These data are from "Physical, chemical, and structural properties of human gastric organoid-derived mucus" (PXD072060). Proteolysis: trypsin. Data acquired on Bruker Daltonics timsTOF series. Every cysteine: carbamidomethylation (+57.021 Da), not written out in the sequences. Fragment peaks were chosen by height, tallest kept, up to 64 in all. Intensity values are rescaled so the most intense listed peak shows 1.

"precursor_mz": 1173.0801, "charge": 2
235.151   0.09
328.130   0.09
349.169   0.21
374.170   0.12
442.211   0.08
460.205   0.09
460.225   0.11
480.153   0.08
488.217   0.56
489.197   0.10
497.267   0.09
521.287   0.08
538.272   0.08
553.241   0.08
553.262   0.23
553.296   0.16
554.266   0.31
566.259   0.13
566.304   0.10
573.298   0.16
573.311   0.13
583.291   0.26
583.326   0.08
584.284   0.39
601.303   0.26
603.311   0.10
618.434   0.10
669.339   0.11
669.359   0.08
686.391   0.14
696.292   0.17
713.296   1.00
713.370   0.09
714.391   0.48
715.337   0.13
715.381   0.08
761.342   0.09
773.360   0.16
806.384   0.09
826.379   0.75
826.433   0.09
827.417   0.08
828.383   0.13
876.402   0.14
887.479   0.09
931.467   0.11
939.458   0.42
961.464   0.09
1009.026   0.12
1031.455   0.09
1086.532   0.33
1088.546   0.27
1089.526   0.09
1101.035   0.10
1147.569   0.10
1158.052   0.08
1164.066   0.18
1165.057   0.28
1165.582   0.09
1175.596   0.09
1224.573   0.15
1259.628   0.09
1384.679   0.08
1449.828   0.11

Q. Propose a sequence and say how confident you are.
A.
#1 EMLNLLCSNALFIICGFDSK (prob. 99%)

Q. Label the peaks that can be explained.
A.
y3	349.17
b3	374.17
a4	460.23
int(CGFD)	480.15
b4	488.22
y5	553.26
a5	573.31
b5-H2O	583.29
b5-NH3	584.28
b5	601.30
a6	686.39
y6	713.30
b6	714.39
y7	826.38
y8	939.46
b8	961.46
y9	1086.53
precursor-H2O 2+	1164.07
b11	1259.63
y12	1384.68

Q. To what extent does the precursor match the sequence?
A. The calculated m/z equals 1173.0706; accordingly, the error equals +8.1 ppm.

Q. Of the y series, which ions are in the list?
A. y3, y5, y6, y7, y8, y9 and y12.

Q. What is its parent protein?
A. Gastric triacylglycerol lipase (LIPF, P07098, Homo sapiens), residues 249 to 268.